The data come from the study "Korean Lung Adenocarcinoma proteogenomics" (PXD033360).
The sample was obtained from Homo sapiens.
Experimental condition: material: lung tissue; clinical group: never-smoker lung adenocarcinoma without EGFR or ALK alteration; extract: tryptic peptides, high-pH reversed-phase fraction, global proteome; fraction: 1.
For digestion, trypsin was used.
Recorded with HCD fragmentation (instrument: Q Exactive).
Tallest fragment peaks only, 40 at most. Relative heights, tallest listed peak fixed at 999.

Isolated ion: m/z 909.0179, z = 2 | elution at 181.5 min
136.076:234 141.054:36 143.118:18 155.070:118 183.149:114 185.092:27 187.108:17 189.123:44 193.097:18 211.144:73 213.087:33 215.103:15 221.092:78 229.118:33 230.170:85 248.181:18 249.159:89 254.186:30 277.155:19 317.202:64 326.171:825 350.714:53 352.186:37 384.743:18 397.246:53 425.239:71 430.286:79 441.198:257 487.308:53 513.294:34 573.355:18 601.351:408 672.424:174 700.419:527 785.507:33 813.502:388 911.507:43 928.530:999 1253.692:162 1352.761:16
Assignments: 189.12 y2, 352.19 y3, 317.20 b1, 430.29 b2, 487.31 b3, 601.35 b4, 700.42 b5, 813.50 b6, 928.53 b7, 1253.69 b10, 1352.76 b11, 911.51 b7-NH3, 573.36 a4, 672.42 a5, 785.51 a6, 183.15 internal PL-CO, 185.09 internal DP-CO, 187.11 internal DV-CO, 193.10 internal YG-CO, 211.14 internal PL, 213.09 internal DP, 215.10 internal DV, 221.09 internal YG, 229.12 internal ID, 249.16 internal IY-CO, 277.16 internal IY, 326.17 internal IDP, 425.24 internal VIDP, 441.20 internal DPLD, 136.08 Y immonium, 230.17 intact tag
Rank 1: [+229.1629]-SLGNVIDPLDVIYGI, 99%
Mods: a TMT 6/10/11-plex tag on the N-terminus
Molecular formula: C81[13C]4H138N17[15N]O25
Source protein: Valine--tRNA ligase (VARS1, P26640)
Position in protein: 866-880
Precursor neutral mass: 1816.021 Da
Cleavage: one end was not made by the enzyme
Residues whose order the peaks leave open: P8-D10, G14-I15